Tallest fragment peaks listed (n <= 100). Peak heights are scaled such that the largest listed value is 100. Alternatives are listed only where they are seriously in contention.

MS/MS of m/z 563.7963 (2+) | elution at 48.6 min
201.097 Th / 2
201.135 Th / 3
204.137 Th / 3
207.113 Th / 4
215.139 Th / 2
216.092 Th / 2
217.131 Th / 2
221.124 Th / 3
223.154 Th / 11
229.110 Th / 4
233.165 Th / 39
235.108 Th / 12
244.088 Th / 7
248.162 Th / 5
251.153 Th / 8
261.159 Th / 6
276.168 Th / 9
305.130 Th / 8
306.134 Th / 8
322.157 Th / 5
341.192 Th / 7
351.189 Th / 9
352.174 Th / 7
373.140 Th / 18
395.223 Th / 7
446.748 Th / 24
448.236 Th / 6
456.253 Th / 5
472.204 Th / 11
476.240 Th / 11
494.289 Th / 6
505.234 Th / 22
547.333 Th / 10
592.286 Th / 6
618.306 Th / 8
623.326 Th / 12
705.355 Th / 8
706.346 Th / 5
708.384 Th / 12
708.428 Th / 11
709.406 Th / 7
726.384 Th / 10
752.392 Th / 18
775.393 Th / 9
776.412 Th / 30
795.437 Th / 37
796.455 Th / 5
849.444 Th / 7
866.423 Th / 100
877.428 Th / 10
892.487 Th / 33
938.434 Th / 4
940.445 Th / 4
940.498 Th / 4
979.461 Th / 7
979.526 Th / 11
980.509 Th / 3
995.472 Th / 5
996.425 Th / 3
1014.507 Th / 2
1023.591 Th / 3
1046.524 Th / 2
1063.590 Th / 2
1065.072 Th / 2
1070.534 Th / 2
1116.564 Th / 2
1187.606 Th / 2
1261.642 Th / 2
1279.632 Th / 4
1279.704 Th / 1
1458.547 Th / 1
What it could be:
- FINEEVFTK, 80%
Precursor neutral mass: 1125.578 Da
Fragment matches: 233.165: a2; 248.162: y2; 261.159: b2; 395.223: y3; 472.204: internal-NEEV; 494.289: y4; 752.392: y6; 866.423: y7; 979.526: y8

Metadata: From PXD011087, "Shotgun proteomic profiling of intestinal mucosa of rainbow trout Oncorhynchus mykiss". This one is from Oncorhynchus mykiss. Sample details: material: posterior intestinal mucosa; treatment: Yersinia ruckeri biotype 2 (A7959-11) bath exposure; time: 3 days post exposure; extract: FASP tryptic digest. Digestion: trypsin. Instrument used: TripleTOF 5600.